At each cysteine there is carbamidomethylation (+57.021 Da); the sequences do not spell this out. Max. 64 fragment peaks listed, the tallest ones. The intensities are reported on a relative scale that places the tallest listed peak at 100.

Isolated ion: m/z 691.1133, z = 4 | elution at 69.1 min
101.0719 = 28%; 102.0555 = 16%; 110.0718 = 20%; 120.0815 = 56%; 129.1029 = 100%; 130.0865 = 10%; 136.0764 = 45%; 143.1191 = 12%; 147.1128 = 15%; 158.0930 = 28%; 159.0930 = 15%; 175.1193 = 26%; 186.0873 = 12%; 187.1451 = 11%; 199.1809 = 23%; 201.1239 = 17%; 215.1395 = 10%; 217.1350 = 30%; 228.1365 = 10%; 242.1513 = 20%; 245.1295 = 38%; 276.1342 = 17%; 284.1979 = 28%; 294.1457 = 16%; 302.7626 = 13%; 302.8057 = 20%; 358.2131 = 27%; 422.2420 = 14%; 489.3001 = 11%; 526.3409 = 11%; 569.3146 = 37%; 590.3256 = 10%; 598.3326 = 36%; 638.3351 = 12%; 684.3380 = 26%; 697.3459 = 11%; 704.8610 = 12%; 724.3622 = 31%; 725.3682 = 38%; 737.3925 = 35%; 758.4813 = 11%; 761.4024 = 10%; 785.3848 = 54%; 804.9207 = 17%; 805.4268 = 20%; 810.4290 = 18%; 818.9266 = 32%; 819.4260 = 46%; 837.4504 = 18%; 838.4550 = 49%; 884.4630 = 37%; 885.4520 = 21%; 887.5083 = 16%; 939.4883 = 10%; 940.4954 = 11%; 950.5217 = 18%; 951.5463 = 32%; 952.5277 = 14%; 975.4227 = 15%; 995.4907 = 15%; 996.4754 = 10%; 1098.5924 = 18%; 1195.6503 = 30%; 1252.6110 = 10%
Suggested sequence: DLKPENLLIDHQGYIQVTDFGFAK
Chance of being right: 0.90
Other possibilities: -
Modifications: none
Formula: C127H193N31O38
Intensity explained: 45%
Backbone bonds with an ion: 10 of 23
Order taken from the database: D1-N6, L8-G13, I15-Q16, G21-A23
Fragment annotation: 129.1029 y1-H2O | 120.0815 imm. F | 785.3848 y7 | 819.4260 b14^2 13C | 136.0764 imm. Y | 884.4630 y8 | 569.3146 y5 | 737.3925 b13^2 | 818.9266 b14^2 | 101.0719 imm. Q | 684.3380 y6 | 110.0718 imm. H | 810.4290 b7 | 201.1239 a2 | 276.1342 int GFA | 102.0555 imm. E | 995.4907 y9-NH3 | 147.1128 y1 | 422.2420 y4 | 697.3459 b6 | 130.0865 y1-NH3 | 939.4883 b16^2

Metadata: Species listed for the study: Mus musculus and Rattus norvegicus. Protein cleavage by trypsin. How were the ions fragmented? By HCD.